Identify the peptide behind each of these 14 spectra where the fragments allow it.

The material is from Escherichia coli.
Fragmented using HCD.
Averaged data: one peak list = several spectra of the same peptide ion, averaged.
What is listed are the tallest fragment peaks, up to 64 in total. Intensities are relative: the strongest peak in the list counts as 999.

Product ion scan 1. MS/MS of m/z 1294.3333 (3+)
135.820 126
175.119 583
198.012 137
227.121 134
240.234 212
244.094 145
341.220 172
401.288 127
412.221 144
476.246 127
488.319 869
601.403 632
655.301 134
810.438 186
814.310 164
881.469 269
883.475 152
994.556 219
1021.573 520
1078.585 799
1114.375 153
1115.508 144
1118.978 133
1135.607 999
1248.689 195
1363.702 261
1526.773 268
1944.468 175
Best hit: LLNEPTAAAIAYGLDSGQ(deam)EGVIAVYDLGGGTFDISILR
Conf.: 90%
Formula: C174H274N42O58; Monoisotopic mass: 3879.9782 Da
Assigned peaks: y1 at 175.119; y3 at 401.288; y4 at 488.319; y5 at 601.403; y9 at 1021.573; y10 at 1078.585; y11 at 1135.607; y12 at 1248.689; y13 at 1363.702; y14 at 1526.773; b3 at 341.220; b8 at 810.438; b9 at 881.469; b10 at 994.556; NE internal at 244.094; PTAAA internal at 412.221

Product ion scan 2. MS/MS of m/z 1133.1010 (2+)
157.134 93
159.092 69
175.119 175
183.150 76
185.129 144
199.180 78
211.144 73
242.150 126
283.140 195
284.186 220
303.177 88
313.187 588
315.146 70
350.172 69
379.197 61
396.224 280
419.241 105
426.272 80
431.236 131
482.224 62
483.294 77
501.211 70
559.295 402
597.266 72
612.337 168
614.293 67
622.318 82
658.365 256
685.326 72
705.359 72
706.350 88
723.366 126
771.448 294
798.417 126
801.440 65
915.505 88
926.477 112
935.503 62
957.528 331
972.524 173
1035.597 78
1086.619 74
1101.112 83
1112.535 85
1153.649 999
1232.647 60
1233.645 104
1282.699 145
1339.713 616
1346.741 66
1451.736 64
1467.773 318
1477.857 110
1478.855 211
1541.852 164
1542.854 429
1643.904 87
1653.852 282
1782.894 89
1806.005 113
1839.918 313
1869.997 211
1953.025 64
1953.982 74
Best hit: ALQIGEWQGEPVWLVQQQR
Conf.: 90%
Formula: C103H157N29O29; Monoisotopic mass: 2264.1702 Da
Assigned peaks: y1 at 175.119; y2 at 303.177; y3 at 431.236; y4 at 559.295; y5 at 658.365; y6 at 771.448; y7 at 957.528; y9 at 1153.649; y10 at 1282.699; y11 at 1339.713; y12 at 1467.773; y13 at 1653.852; y14 at 1782.894; y15 at 1839.918; b2 at 185.129; b3 at 313.187; b4 at 426.272; b5 at 483.294; b6 at 612.337; b7 at 798.417; b8 at 926.477; b10 at 1112.535; a2 at 157.134; LQ internal at 242.150; WQ internal at 315.146; GEWQ internal at 501.211; immonium W at 159.092

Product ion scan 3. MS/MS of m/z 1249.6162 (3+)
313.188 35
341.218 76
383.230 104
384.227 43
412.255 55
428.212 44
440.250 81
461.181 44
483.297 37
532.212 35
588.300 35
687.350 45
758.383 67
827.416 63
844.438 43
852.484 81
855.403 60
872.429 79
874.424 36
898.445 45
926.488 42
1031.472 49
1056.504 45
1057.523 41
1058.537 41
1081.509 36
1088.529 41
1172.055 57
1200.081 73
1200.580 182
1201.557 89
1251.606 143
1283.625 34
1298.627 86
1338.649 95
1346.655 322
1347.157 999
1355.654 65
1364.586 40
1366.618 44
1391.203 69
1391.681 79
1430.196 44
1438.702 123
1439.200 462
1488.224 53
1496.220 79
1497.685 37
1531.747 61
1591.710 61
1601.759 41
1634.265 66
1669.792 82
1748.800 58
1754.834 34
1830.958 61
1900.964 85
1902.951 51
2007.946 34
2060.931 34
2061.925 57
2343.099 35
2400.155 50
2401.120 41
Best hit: LQVAAGM(ox)ANPSPPVGPALGQQGVN(deam)IM(ox)EFC(cam)KAFNAKT
Conf.: 30%
Not ruled out: LQVAAGM(ox)ANPSPPVGPALGQQGVNIM(ox)EFC(cam)KAFN(deam)AKT (confidence 30%)
Assigned peaks for the leading candidate: b3 at 341.218; b4 at 412.255; b5 at 483.297; b7 at 687.350; b8 at 758.383; b9 at 872.429; b11 at 1056.504; y11-CH4SO at 1298.627; b9-NH3 at 855.403; a9 at 844.438; b11 13C at 1057.523; b11 13C2 at 1058.537

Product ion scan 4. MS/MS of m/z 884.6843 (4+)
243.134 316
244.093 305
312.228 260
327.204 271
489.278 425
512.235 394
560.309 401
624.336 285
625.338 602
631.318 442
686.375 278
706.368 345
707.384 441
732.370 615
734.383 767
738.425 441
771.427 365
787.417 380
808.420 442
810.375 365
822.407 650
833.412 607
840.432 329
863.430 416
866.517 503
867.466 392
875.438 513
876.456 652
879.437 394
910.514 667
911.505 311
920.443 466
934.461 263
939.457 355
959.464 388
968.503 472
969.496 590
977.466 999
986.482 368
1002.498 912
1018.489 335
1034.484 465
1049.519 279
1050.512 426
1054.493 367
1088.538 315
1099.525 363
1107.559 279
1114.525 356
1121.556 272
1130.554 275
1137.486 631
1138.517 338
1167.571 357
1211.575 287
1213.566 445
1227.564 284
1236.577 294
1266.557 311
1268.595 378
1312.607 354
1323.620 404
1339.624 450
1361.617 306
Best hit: LVVLGGPAM(ox)NIGLGGGAASSMASGQSDADLDFASVQR
Conf.: 85%
Not ruled out: LVVLGGPAMNIGLGGGAASSM(ox)ASGQSDADLDFASVQR (confidence 5%)
Formula: C148H243N43O53S2; Monoisotopic mass: 3534.7083 Da
Assigned peaks for the leading candidate: y4 at 489.278; y5 at 560.309; y6 at 707.384; y7 at 822.407; y9 at 1050.512; y10 at 1121.556; y11 at 1236.577; y12 at 1323.620; b3 at 312.228; b10 at 968.503; VLGG internal at 327.204

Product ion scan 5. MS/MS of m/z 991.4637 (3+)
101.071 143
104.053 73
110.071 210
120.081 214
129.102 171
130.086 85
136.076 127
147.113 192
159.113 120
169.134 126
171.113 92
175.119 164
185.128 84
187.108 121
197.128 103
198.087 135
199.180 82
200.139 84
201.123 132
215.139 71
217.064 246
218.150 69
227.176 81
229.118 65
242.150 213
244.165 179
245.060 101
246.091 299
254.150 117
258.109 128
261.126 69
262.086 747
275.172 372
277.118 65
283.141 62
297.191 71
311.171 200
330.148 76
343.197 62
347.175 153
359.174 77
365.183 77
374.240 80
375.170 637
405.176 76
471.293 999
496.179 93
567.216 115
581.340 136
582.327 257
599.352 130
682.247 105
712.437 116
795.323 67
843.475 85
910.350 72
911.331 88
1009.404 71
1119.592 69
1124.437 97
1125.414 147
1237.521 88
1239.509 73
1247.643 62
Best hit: M(ox)NIIN(deam)GGEHADNN(deam)VDIQEFMIQPVGAK
Conf.: 45%
Not ruled out: M(ox)NIIN(deam)GGEHADN(deam)NVDIQEFMIQPVGAK (confidence 35%); M(ox)NIINGGEHADN(deam)N(deam)VDIQEFMIQPVGAK (confidence 10%)
Assigned peaks for the leading candidate: y1 at 147.113; y2 at 218.150; y3 at 275.172; y4 at 374.240; y5 at 471.293; y6 at 599.352; y7 at 712.437; y8 at 843.475; y10 at 1119.592; y11 at 1247.643; b2 at 262.086; b3 at 375.170; y1-H2O at 129.102; y1-NH3 at 130.086; y2-H2O at 200.139; y2-NH3 at 201.123; y6-NH3 at 582.327; b2-CH4SO at 198.087; b2-NH3 at 245.060; b3-CH4SO at 311.171; a3 at 347.175; PV-CO internal at 169.134; PV internal at 197.128; II-CO internal at 199.180; II internal at 227.176; IN(deam) internal at 229.118; IQ internal at 242.150; PVG internal at 254.150; QE internal at 258.109; EF internal at 277.118; QEF internal at 405.176; immonium Q at 101.071; immonium M at 104.053; immonium H at 110.071; immonium F at 120.081

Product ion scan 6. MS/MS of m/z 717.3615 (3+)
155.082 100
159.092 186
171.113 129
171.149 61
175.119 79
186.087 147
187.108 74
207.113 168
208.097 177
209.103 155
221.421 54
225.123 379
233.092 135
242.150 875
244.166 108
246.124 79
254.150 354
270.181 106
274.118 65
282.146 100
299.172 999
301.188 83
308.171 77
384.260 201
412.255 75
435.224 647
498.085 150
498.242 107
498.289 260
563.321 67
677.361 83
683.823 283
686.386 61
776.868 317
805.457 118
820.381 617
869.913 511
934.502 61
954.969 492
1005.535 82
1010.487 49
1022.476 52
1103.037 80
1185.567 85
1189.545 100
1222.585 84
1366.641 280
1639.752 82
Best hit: LQGIVSWGSGC(cam)AQKN(deam)KPGVY
Conf.: 95%
Not ruled out: LQGIVSWGSGC(cam)AQ(deam)KNKPGVY (confidence 5%)
Formula: C95H148N26O29S; Monoisotopic mass: 2149.0626 Da
Assigned peaks for the leading candidate: y4 at 435.224; y5 at 563.321; y8 at 934.502; y9 at 1005.535; y11 at 1222.585; y13 at 1366.641; y13++ at 683.823; y14++ at 776.868; y15 at 1639.752; y15++ at 820.381; y16++ at 869.913; y18++ at 954.969; b2 at 242.150; b3 at 299.172; b4 at 412.255; y19-NH3++ at 1010.487; b2-NH3 at 225.123; b3-NH3 at 282.146; a4 at 384.260; PG internal at 155.082; GI internal at 171.113; QG internal at 186.087; VS internal at 187.108; SW-CO internal at 246.124; PGV internal at 254.150; GIV internal at 270.181; SW internal at 274.118; immonium W at 159.092

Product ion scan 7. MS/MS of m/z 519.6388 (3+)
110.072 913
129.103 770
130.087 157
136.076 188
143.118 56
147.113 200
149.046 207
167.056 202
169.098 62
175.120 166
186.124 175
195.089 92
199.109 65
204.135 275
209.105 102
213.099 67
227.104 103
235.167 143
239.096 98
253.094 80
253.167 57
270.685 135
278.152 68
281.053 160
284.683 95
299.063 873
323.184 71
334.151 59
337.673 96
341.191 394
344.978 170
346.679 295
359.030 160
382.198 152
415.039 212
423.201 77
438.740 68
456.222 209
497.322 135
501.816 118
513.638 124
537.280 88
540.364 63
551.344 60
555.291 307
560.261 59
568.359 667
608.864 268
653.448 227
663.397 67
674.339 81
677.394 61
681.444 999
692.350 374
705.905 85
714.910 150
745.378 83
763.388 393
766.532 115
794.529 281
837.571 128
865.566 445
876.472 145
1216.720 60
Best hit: LRNIAIIAHVDHGK
Conf.: 99%
Formula: C69H117N23O18; Monoisotopic mass: 1555.8947 Da
Assigned peaks: y1 at 147.113; y2 at 204.135; y3 at 341.191; y4 at 456.222; y5 at 555.291; y5++ at 278.152; y6 at 692.350; y6++ at 346.679; y7 at 763.388; y7++ at 382.198; y8 at 876.472; y8++ at 438.740; b4 at 497.322; b5 at 568.359; b5++ at 284.683; b6 at 681.444; b7 at 794.529; b8 at 865.566; b9++ at 501.816; b11 at 1216.720; b11++ at 608.864; b12++ at 677.394; b13++ at 705.905; y1-H2O at 129.103; y1-NH3 at 130.087; y2-H2O at 186.124; y3-H2O at 323.184; y5-H2O at 537.280; y6-H2O at 674.339; y6-H2O++ at 337.673; y7-H2O at 745.378; b2-NH3 at 253.167; a5 at 540.364; a6 at 653.448; a7 at 766.532; a8 at 837.571; precursor-H2O+++ at 513.638; HG internal at 195.089; AH internal at 209.105; DH internal at 253.094; AHVD internal at 423.201; immonium H at 110.072

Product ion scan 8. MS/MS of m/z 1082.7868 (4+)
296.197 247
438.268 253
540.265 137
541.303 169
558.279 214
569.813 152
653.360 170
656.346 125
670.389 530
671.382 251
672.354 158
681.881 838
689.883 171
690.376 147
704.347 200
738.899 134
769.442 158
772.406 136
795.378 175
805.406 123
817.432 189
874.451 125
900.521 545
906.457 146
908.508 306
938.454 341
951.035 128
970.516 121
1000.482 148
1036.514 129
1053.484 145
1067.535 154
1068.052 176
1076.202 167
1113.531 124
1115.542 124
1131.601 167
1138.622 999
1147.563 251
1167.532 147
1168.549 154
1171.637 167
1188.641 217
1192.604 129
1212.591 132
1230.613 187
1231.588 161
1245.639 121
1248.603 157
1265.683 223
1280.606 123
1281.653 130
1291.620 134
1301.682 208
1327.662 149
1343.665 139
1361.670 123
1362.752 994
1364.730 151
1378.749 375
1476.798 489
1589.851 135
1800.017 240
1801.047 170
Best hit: LSLYTAC(cam)GGISPAYTLPVVLDVGTN(deam)N(deam)QQLLNDPLYM(ox)GWR
Conf.: 60%
Assigned peaks: y7 at 938.454; y8 at 1053.484; y9 at 1167.532; y10 at 1280.606; b10 at 1036.514; b13 at 1291.620; y7-CH4SO at 874.451; b3-H2O at 296.197; y9 13C at 1168.549

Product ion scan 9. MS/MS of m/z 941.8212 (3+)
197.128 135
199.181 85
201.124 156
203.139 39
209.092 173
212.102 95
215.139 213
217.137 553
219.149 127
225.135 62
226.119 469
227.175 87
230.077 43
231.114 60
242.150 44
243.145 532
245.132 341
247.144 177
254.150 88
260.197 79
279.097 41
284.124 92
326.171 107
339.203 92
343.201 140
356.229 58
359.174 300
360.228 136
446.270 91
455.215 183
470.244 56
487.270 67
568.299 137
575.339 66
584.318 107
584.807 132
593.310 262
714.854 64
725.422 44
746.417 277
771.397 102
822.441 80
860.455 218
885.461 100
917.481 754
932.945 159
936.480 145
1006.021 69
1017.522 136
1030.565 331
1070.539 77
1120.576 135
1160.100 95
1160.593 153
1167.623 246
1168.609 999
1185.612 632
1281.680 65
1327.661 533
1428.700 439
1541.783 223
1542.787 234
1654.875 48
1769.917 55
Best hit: MLNKPVEELN(deam)IITC(cam)HLGNGGSVSAIR
Conf.: 75%
Not ruled out: MLN(deam)KPVEELNIITC(cam)HLGNGGSVSAIR (confidence 25%)
Assigned peaks for the leading candidate: y4 at 446.270; y8 at 746.417; y9 at 860.455; y10 at 917.481; y11 at 1030.565; y12 at 1167.623; y13 at 1327.661; y14 at 1428.700; y14++ at 714.854; y15 at 1541.783; y15++ at 771.397; y16 at 1654.875; y17 at 1769.917; y17++ at 885.461; y21++ at 1120.576; y23+++ at 822.441; b2 at 245.132; b3 at 359.174; b4 at 487.270; b5 at 584.318; y22-H2O++ at 1160.100; y22-NH3++ at 1160.593; b4-NH3 at 470.244; a2 at 217.137; PV internal at 197.128; II-CO internal at 199.181; IT internal at 215.139; II internal at 227.175; NK internal at 243.145; PVE internal at 326.171; LNK internal at 356.229; PVEE internal at 455.215; PVEEL internal at 568.299; y15 13C at 1542.787

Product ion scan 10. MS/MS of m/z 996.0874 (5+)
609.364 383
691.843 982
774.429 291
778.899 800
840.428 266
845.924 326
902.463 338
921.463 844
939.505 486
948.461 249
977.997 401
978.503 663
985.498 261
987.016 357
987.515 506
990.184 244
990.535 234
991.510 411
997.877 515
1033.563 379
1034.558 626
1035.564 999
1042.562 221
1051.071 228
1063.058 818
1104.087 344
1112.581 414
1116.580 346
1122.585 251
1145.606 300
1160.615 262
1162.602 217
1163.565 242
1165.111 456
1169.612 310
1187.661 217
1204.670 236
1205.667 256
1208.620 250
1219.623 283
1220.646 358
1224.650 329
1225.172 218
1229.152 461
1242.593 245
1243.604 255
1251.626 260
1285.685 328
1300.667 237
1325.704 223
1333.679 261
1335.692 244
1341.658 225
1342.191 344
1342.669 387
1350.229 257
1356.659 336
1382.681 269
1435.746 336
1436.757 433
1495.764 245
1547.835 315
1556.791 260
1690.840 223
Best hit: LPDAVIAC(cam)VGGGSNAIGM(ox)FADFIN(deam)ETDVGLIGVEPGGHGIETGEHGAPLK
Conf.: 90%
Formula: C217H339N57O73S2; Monoisotopic mass: 4975.4008 Da
Assigned peaks: y12 at 1208.620; y16 at 1556.791; y16++ at 778.899; y19++ at 921.463; y20++ at 977.997; y21++ at 1034.558; y22++ at 1063.058; y23++ at 1112.581; y25++ at 1220.646; y27++ at 1342.669; b6 at 609.364; b8 at 840.428; b9 at 939.505; b15 at 1382.681; b16 at 1495.764; y23-NH3++ at 1104.087; y27-H2O++ at 1333.679; b10-H2O at 978.503

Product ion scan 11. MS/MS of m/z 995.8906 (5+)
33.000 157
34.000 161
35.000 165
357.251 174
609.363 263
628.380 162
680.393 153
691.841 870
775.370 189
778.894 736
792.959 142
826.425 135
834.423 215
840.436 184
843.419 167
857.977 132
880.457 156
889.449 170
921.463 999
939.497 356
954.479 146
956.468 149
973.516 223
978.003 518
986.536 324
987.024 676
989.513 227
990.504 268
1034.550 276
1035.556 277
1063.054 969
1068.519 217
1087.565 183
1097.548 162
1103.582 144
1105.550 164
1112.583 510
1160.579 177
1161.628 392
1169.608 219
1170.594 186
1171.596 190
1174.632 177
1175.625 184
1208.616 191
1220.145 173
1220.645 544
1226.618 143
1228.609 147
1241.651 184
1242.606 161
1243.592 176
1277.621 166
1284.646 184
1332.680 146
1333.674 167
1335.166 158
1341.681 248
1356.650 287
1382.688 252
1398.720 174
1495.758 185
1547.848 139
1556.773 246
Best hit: LPDAVIAC(cam)VGGGSNAIGM(ox)FADFIN(deam)ETNVGLIGVEPGGHGIETGEHGAPLK
Conf.: 65%
Not ruled out: LPDAVIAC(cam)VGGGSNAIGM(ox)FADFINETN(deam)VGLIGVEPGGHGIETGEHGAPLK (confidence 20%)
Assigned peaks for the leading candidate: y3 at 357.251; y12 at 1208.616; y16 at 1556.773; y16++ at 778.894; y17++ at 843.419; y19++ at 921.463; y20++ at 978.003; y21++ at 1034.550; y22++ at 1063.054; y23++ at 1112.583; y24++ at 1169.608; y25++ at 1220.145; y26++ at 1284.646; y28++ at 1398.720; b6 at 609.363; b7 at 680.393; b8 at 840.436; b9 at 939.497; b15 at 1382.688; b16 at 1495.758; y17-H2O++ at 834.423; y23-H2O++ at 1103.582; y24-H2O++ at 1160.579; y27-NH3++ at 1333.674; b11-H2O at 1035.556

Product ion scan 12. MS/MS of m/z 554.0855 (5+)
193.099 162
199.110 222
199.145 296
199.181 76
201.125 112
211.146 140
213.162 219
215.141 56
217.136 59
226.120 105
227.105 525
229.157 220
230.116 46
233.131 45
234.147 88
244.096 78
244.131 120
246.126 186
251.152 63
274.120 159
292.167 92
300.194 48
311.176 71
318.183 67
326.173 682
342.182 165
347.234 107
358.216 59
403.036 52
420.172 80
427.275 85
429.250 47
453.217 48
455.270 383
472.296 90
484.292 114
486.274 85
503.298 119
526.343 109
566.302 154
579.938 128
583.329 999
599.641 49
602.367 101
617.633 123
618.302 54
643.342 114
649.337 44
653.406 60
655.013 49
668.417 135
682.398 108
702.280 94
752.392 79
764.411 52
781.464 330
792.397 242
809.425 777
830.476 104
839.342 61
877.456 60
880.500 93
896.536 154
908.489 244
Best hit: LVSWYDNETGYSN(deam)KVLDLIAHISK
Conf.: 70%
Not ruled out: LVSWYDN(deam)ETGYSNKVLDLIAHISK (confidence 20%)
Assigned peaks for the leading candidate: y2 at 234.147; y3 at 347.234; y4 at 484.292; y6 at 668.417; y8 at 896.536; y16++ at 880.500; b2 at 213.162; b3 at 300.194; b4 at 486.274; b5 at 649.337

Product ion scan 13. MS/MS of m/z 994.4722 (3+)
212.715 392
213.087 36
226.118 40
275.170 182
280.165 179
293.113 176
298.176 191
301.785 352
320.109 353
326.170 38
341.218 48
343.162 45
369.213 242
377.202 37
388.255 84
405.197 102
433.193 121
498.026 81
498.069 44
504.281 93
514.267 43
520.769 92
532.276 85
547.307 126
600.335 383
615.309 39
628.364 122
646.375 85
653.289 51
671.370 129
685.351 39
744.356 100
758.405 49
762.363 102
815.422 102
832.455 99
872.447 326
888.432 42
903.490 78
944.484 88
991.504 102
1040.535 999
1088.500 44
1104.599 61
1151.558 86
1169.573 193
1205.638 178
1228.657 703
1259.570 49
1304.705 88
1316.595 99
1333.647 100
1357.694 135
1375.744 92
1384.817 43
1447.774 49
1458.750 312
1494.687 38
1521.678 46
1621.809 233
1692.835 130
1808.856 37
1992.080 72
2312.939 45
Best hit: MGM(ox)LPSASLNEQGFGLYEPAGGSAPDIAGK
Conf.: 55%
Not ruled out: MGMLP(ox)SASLNEQGFGLYEPAGGSAPDIAGK (confidence 25%); M(ox)GMLPSASLNEQGFGLYEPAGGSAPDIAGK (confidence 10%)
Assigned peaks for the leading candidate: y3 at 275.170; y4 at 388.255; y6 at 600.335; y7 at 671.370; y8 at 758.405; y9 at 815.422; y10 at 872.447; y12 at 1040.535; y12++ at 520.769; y13 at 1169.573; y13-H2O at 1151.558; PAG internal at 226.118; LPS-H2O internal at 280.165; LPS internal at 298.176; PDI internal at 326.170; PSAS internal at 343.162; LPSA internal at 369.213

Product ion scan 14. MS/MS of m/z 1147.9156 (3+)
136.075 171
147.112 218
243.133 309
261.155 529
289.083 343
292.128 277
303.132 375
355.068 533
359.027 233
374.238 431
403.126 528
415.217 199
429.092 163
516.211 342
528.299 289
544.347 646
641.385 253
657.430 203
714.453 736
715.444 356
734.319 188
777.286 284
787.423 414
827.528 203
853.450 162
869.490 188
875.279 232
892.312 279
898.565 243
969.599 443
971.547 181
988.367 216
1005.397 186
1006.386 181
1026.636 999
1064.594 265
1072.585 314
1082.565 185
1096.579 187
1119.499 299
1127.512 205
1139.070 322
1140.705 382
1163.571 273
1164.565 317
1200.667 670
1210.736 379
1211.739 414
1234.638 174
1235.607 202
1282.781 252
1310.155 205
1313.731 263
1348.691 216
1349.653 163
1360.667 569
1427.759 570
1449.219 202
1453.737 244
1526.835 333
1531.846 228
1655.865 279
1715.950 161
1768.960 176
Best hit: MENLNM(ox)DLLYM(ox)AAAVMM(ox)GLAAIGAAIGIGILGGK
Conf.: 25%
Not ruled out: MENLNM(ox)DLLYM(ox)AAAVM(ox)MGLAAIGAAIGIGILGGK (confidence 25%); MENLNM(ox)DLLYMAAAVM(ox)M(ox)GLAAIGAAIGIGILGGK (confidence 15%); MENLNMDLLYM(ox)AAAVM(ox)M(ox)GLAAIGAAIGIGILGGK (confidence 15%)
Assigned peaks for the leading candidate: y1 at 147.112; y3 at 261.155; y4 at 374.238; y6 at 544.347; y7 at 657.430; y8 at 714.453; y9 at 827.528; y10 at 898.565; y11 at 969.599; y12 at 1026.636; y14 at 1210.736; y15++ at 641.385; y33++ at 1655.865; immonium Y at 136.075; y8 13C at 715.444; y14 13C at 1211.739